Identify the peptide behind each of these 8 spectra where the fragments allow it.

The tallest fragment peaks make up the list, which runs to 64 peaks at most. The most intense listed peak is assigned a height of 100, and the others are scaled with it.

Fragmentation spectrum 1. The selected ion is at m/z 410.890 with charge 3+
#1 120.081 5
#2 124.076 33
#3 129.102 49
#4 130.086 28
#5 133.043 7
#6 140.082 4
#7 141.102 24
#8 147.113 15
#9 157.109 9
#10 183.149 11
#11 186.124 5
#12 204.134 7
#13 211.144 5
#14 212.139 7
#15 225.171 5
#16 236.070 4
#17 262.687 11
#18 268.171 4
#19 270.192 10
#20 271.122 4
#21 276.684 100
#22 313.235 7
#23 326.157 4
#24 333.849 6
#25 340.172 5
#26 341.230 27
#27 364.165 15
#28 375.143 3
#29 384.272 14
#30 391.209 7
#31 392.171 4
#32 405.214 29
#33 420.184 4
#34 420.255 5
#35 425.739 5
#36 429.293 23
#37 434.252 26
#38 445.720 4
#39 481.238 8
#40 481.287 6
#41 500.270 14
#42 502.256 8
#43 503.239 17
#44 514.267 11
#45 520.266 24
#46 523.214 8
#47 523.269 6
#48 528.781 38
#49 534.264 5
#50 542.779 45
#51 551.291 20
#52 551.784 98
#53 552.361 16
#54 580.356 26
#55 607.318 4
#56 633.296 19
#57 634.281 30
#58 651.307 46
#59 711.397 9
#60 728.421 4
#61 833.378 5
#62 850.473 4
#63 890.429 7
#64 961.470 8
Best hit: RLAAS[Dehydrated]VMRC[Carbamidomethyl]GK, 0.85
Modifications: dehydration on S5 and carbamidomethylation on C9
Formula: C50H91N19O13S2
Species: Trichoplusia ni
Measured neutral mass: 1229.648 Da
Stretches of unproven order: R1-L2, A4-S5
Peak identities:
  129.102 y1-H2O
  130.086 y1-NH3
  133.043 imm. C(cam)
  147.113 y1
  186.124 y2-H2O
  204.134 y2
  270.192 b2
  313.235 a3
  326.157 y5²⁺
  341.230 b3
  364.165 y3
  405.214 p-NH3³⁺
  425.739 b8-NH3²⁺
  434.252 b8²⁺
  445.720 y8²⁺
  481.238 y9²⁺
  481.287 b5
  502.256 y4-H2O
  503.239 y4-NH3
  514.267 b9²⁺
  520.266 y4
  528.781 y10-H2O²⁺
  534.264 b10-NH3²⁺
  542.779 b10²⁺
  552.361 a6
  580.356 b6
  634.281 y5-NH3
  651.307 y5
  711.397 b7
  850.473 b8-NH3
  890.429 y8
  961.470 y9

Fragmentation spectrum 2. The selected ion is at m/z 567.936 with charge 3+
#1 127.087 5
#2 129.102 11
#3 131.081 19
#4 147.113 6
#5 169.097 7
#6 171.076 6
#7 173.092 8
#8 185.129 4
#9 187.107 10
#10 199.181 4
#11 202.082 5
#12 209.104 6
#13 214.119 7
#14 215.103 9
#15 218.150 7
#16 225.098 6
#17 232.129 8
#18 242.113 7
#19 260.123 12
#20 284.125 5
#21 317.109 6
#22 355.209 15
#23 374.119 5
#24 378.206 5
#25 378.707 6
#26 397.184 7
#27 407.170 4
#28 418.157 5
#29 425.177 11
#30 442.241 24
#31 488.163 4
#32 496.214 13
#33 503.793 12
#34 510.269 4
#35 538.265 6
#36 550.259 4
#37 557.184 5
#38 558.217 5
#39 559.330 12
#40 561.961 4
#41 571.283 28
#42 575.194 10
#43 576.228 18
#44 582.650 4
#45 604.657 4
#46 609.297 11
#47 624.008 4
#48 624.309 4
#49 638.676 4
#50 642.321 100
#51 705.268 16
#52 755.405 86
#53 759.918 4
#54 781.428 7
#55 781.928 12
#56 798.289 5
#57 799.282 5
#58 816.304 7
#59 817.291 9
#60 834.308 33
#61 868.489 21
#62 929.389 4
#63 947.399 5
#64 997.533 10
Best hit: [Carbamidomethyl]-TTSNDEEILAESHAK, 0.75
Measured neutral mass: 1700.786 Da
Peak identities:
  129.102 y1-H2O
  131.081 a1
  147.113 y1
  185.129 internal LA
  202.082 internal SN
  209.104 internal HA
  218.150 y2
  225.098 internal SH
  232.129 a2
  242.113 b2-H2O
  260.123 b2
  317.109 internal SND
  355.209 y3
  374.119 internal DEE
  378.206 y7²⁺
  418.157 internal TSND
  425.177 internal AESH
  442.241 y4
  488.163 internal NDEE
  558.217 b5-H2O
  571.283 y5
  576.228 b5
  624.309 y6-H2O
  642.321 y6
  705.268 b6
  755.405 y7
  816.304 b7-H2O
  817.291 b7-NH3
  834.308 b7
  868.489 y8
  929.389 b8-H2O
  947.399 b8
  997.533 y9

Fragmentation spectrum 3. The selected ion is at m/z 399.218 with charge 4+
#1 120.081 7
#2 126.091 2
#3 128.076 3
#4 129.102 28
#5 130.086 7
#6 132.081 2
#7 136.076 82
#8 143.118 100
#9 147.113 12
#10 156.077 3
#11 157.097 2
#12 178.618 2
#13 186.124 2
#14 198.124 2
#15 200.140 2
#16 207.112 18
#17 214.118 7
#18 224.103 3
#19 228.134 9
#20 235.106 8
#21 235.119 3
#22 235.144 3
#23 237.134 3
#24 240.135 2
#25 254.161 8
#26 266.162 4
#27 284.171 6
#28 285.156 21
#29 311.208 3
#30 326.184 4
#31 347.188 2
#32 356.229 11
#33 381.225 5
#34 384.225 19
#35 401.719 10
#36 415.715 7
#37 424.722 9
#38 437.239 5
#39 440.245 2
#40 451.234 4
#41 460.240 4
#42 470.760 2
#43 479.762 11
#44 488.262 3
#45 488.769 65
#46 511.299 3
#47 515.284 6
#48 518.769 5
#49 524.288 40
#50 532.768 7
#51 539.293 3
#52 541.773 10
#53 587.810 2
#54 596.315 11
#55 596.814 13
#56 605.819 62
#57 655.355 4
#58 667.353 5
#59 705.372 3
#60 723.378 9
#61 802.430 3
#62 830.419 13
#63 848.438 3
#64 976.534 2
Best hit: [Carbamidomethyl]-LGGVYAPRPSTGPHK, 0.70
Measured neutral mass: 1592.843 Da
Peak identities:
  129.102 y1-H2O
  130.086 y1-NH3
  136.076 imm. Y
  143.118 a1
  147.113 y1
  157.097 internal GV
  200.140 a2
  207.112 internal YA-CO
  214.118 internal GGV
  228.134 b2
  235.106 internal YA
  235.119 internal PH
  254.161 internal PR
  266.162 y2-H2O
  284.171 y2
  285.156 b3
  326.184 y9³⁺
  356.229 a4
  381.225 y3
  384.225 b4
  437.239 y12³⁺
  440.245 y8²⁺
  479.762 y9-H2O²⁺
  488.262 internal YAPR
  488.769 y9²⁺
  515.284 y10-H2O²⁺
  524.288 y10²⁺
  539.293 y5
  596.315 internal PRPSTG
  596.814 y11-H2O²⁺
  605.819 y11²⁺
  655.355 y12²⁺
  705.372 y7-H2O
  723.378 y7
  976.534 y9

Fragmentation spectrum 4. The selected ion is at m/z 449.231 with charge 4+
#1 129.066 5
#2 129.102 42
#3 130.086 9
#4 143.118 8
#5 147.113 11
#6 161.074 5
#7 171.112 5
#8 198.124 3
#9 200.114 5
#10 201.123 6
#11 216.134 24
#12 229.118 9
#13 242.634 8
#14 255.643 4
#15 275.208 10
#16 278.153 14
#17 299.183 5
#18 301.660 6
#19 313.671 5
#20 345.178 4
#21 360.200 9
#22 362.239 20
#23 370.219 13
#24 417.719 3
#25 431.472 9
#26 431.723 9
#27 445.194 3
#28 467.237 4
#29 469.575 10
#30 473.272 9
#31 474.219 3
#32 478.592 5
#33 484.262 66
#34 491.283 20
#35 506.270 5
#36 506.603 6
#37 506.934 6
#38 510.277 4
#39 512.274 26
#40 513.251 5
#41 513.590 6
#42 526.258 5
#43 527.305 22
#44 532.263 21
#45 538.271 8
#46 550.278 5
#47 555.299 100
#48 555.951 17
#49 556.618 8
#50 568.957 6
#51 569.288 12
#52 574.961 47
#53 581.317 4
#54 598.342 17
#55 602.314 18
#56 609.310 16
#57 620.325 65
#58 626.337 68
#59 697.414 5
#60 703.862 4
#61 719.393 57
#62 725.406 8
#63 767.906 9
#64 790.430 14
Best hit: AGMTH[Carbamidomethyl]VVREPDRPGSK, 0.20; AGMTHVVRE[Carbamidomethyl]PDRPGSK, 0.05
Measured neutral mass: 1792.895 Da
Peak identities, taking the likeliest candidate:
  129.066 b2
  129.102 y1-H2O
  130.086 y1-NH3
  147.113 y1
  216.134 y2-H2O
  431.472 y15⁴⁺
  431.723 y15⁴⁺ M+1
  469.575 b12³⁺
  478.592 y12³⁺
  512.274 y13³⁺
  555.951 y14³⁺
  574.961 y15³⁺
  767.906 y13²⁺

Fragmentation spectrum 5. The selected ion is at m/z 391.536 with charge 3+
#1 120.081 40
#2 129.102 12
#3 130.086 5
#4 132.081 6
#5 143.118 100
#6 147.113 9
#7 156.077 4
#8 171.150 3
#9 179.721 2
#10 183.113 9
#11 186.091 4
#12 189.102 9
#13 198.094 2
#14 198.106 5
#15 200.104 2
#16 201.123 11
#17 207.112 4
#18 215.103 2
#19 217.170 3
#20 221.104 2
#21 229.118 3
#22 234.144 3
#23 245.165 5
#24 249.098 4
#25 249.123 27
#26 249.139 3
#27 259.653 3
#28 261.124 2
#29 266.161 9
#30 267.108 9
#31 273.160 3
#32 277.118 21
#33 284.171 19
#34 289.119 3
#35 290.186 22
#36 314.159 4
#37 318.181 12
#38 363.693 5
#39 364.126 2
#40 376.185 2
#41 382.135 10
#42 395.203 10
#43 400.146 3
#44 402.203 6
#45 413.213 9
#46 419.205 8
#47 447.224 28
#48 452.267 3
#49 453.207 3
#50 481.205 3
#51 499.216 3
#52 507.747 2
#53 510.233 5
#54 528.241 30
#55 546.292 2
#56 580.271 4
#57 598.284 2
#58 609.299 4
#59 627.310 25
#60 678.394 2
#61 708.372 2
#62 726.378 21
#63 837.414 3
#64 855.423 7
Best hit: [Carbamidomethyl]-LFEVVDEHK, 0.70
Measured neutral mass: 1171.586 Da
Peak identities:
  120.081 imm. F
  129.102 y1-H2O
  130.086 y1-NH3
  143.118 a1
  147.113 y1
  198.106 y3-H2O²⁺
  201.123 internal EV-CO
  207.112 y3²⁺
  215.103 internal VD
  229.118 internal EV
  249.098 internal EH-H2O
  249.123 internal FE-CO
  266.161 y2-H2O
  267.108 internal EH
  277.118 internal FE
  284.171 y2
  290.186 a2
  314.159 y5²⁺
  318.181 b2
  363.693 y6²⁺
  364.126 internal DEH-H2O
  376.185 internal FEV
  382.135 internal DEH
  395.203 y3-H2O
  413.213 y3
  419.205 y7-H2O²⁺
  447.224 b3
  481.205 internal VDEH
  510.233 y4-H2O
  528.241 y4
  546.292 b4
  609.299 y5-H2O
  627.310 y5
  708.372 y6-H2O
  726.378 y6
  837.414 y7-H2O
  855.423 y7

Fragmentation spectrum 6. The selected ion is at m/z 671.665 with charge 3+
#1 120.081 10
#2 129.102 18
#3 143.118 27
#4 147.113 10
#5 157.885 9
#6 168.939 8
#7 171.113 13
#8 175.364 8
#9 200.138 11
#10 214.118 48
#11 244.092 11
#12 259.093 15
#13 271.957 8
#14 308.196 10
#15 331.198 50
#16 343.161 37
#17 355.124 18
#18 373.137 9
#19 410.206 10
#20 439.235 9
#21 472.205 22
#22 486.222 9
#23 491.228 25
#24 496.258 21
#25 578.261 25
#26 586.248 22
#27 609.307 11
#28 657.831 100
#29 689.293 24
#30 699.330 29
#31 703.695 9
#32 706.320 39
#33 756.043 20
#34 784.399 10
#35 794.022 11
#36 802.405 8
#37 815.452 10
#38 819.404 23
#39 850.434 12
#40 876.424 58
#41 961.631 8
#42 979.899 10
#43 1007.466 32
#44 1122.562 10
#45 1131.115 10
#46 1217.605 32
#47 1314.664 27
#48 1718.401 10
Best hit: [Carbamyl]-GLEENLPPLMGIQSC[Carbamidomethyl]PSK, 0.90
Modifications: carbamylation on the N-terminus and carbamidomethylation on C15
Formula: C85H141N23O29S2
Species: Trichoplusia ni
Measured neutral mass: 2011.973 Da
Stretches of unproven order: G1-L2, P8-L9, P16-S17
Peak identities:
  129.102 y1-H2O
  143.118 internal GI-CO
  147.113 y1
  171.113 internal GI
  214.118 b2
  244.092 internal EN
  259.093 internal EE
  308.196 internal LPP
  331.198 y3
  343.161 b3
  355.124 internal EEN-H2O
  373.137 internal EEN
  410.206 y7²⁺
  439.235 internal PPLM
  472.205 b4
  486.222 internal LEEN
  491.228 y4
  496.258 internal PPLMG
  578.261 y5
  586.248 b5
  609.307 y11²⁺
  657.831 y12²⁺
  689.293 y6-NH3
  699.330 b6
  706.320 y6
  819.404 y7
  876.424 y8
  1007.466 y9
  1217.605 y11
  1314.664 y12

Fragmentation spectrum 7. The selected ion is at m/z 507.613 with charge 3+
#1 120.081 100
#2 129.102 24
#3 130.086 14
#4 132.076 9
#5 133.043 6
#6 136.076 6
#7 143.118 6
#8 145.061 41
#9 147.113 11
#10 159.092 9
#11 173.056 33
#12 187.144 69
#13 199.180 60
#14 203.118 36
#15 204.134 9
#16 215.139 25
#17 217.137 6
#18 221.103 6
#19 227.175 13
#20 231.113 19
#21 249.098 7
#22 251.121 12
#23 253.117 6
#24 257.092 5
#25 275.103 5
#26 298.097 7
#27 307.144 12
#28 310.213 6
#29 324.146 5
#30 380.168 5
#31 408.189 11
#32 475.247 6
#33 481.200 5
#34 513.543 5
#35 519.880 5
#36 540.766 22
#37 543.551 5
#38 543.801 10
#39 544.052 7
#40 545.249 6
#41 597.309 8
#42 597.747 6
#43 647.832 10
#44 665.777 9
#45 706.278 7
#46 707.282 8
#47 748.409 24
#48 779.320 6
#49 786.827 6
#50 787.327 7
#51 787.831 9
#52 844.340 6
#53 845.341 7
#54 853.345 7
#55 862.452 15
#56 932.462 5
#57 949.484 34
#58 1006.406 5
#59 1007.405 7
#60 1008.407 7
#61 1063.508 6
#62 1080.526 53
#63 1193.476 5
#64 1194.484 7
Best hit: no confident match
Measured neutral mass: 1519.817 Da

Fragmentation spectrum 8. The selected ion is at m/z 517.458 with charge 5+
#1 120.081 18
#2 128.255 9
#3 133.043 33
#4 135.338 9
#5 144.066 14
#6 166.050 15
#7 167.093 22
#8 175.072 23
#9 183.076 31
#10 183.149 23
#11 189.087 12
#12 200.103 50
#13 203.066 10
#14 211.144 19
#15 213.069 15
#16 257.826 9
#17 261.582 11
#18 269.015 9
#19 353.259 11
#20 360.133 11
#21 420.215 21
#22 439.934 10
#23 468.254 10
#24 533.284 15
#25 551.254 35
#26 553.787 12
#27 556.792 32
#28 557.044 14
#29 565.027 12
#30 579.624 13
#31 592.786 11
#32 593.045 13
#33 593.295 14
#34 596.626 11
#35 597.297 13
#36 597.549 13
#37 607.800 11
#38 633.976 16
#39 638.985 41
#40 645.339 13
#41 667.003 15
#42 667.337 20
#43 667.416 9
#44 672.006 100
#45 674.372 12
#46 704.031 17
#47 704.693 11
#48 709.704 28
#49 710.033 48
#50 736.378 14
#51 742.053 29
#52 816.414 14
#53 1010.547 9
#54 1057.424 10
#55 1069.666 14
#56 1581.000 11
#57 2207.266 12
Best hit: AQC[Carbamidomethyl]PIVERLTNSLMMH[Carbamidomethyl]GRNNGK, 0.40
Measured neutral mass: 2582.254 Da
Peak identities:
  133.043 imm. C(cam)
  183.076 b2-NH3
  200.103 b2
  360.133 b3
  420.215 y7²⁺
  551.254 y9²⁺
  607.800 y10²⁺
  638.985 y16³⁺
  645.339 y6
  672.006 y17³⁺
  709.704 y18³⁺
  710.033 y18³⁺ M+1
  742.053 y19³⁺

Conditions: organism=Trichoplusia ni. Human UBR4/KCMF1/CALM1 E4 ubiquitin ligase complexes (wild type and deletions of the KCMF1 ZZ-DZB domain, the UBR4 BS2 domain or the UBR4 UBL domain) were purified from insect cells. LC-MS identified insect proteins that copurify with the complexes, looking for proteins lost on domain deletion. Digests with three proteases were used to map the native N-termini of the copurified proteins. Each run is a combined search result covering several complex variants. Sample conditions: strain: High Five cells; material: purified recombinant human UBR4/KCMF1/CALM1 complex with copurified insect proteins; extract: HisTrap affinity and size-exclusion purification. Proteolytic enzyme: trypsin. The measurements used Orbitrap Exploris 480 as the mass spectrometer and HCD for fragmentation.